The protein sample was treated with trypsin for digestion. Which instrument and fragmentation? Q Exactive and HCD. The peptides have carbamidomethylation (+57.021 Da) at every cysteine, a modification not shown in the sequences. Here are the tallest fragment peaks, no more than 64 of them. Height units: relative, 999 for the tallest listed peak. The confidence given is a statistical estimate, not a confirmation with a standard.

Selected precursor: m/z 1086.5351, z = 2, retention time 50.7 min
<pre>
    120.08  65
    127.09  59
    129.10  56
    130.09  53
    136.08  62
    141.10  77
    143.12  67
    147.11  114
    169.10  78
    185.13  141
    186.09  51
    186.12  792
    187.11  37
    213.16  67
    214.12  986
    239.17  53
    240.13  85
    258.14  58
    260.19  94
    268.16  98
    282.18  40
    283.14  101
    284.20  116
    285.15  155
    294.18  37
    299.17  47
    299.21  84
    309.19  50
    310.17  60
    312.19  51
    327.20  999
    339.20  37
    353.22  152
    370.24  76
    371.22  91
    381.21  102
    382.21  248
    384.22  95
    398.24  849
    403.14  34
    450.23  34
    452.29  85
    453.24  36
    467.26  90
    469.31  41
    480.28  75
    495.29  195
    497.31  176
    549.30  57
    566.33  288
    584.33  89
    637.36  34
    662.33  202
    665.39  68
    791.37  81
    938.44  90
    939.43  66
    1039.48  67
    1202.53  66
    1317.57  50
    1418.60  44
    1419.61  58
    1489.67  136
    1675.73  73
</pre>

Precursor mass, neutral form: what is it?
It is 2171.056 Da, since (m/z − 1.00728) × 2 gives that value.

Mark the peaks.
| m/z | ion |
|---|---|
| 120.08 | immonium F |
| 129.10 | y1-H2O |
| 130.09 | y1-NH3 |
| 136.08 | immonium Y |
| 147.11 | y1 |
| 169.10 | internal VS-H2O |
| 185.13 | internal LA |
| 186.12 | a2 |
| 187.11 | internal VS |
| 213.16 | internal VL |
| 214.12 | b2 |
| 240.13 | internal AVS-H2O |
| 258.14 | internal AVS |
| 260.19 | y2 |
| 284.20 | internal VLA |
| 299.21 | a3 |
| 309.19 | b3-H2O |
| 310.17 | b3-NH3 |
| 327.20 | b3 |
| 370.24 | a4 |
| 371.22 | y3-H2O |
| 381.21 | b4-NH3 |
| 398.24 | b4 |
| 403.14 | internal EGSE |
| 469.31 | a5 |
| 480.28 | b5-NH3 |
| 497.31 | b5 |
| 566.33 | b6-H2O |
| 584.33 | b6 |
| 662.33 | y6 |
| 665.39 | b7-H2O |
| 791.37 | y7 |
| 938.44 | y8 |
| 1039.48 | y9 |
| 1317.57 | y11 |
| 1489.67 | y13 |

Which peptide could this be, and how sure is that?
NVLAVSVATDYTFEGSEEIK, confident

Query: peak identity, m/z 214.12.
The peak at m/z 214.12 is b2: the first 2 residues (NV), charge 1+.

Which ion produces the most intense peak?
m/z: 327.20 | Ion: b3 | Description: the first 3 residues (NVL), charge 1+

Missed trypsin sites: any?
No missed sites.

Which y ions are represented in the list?
y1, y2, y6, y7, y8, y9, y11 and y13.